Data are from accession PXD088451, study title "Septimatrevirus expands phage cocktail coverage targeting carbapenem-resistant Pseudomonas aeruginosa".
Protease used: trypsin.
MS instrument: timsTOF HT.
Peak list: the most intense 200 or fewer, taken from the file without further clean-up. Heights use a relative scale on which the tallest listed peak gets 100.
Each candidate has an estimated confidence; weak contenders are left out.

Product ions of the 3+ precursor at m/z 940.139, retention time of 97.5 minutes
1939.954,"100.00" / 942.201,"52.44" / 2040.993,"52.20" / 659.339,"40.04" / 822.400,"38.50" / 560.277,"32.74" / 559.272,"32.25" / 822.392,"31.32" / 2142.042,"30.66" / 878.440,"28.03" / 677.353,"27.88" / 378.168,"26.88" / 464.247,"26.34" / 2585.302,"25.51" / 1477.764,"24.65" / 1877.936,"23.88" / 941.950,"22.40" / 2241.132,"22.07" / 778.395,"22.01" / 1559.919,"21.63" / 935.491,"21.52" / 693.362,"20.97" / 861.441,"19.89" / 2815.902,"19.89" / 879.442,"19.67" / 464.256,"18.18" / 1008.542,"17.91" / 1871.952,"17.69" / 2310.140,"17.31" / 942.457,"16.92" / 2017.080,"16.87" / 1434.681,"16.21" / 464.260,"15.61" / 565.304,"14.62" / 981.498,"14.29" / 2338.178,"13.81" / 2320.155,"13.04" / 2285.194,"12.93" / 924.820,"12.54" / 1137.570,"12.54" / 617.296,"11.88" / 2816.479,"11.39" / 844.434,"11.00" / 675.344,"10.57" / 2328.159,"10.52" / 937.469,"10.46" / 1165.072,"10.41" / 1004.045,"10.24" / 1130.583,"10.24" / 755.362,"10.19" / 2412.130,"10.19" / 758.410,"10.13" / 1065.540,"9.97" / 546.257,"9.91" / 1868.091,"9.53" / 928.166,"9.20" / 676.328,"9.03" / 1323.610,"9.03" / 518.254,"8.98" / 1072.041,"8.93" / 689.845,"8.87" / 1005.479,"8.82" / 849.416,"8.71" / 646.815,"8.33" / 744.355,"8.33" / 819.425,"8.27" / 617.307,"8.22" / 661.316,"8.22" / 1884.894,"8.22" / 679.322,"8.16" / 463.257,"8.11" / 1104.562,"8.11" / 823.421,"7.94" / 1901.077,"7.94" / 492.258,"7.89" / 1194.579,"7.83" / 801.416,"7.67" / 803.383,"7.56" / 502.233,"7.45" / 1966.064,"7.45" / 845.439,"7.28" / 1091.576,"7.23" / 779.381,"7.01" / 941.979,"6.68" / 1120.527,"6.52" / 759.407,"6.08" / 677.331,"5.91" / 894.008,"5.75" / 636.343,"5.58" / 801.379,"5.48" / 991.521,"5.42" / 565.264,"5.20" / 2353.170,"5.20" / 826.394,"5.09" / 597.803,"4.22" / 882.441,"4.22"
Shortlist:
1) VDYLSVTTPYGISVSDWIEQTYPK[Carbamidomethyl] (prob. 0.70)
2) something unlisted (prob. 0.30)
Measured neutral mass: 2817.395 Da
Fragment matches: 378.168 b3; 463.257 int YLSV; 464.247 y3; 502.233 int SDWI; 560.277 b5-H2O; 565.304 y4; 659.339 b6-H2O; 675.344 y5-H2O; 676.328 y5-NH3; 677.331 y5-NH3 M+1; 677.353 b6; 693.362 y5; 755.362 y12²⁺; 778.395 b7; 803.383 y13-NH3²⁺; 822.400 y6; 861.441 b8-H2O; 935.491 y7; 1323.610 y10; 1477.764 b14-H2O; 1939.954 y16; 2040.993 y17; 2142.042 y18; 2241.132 y19; 2310.140 y20-H2O; 2328.159 y20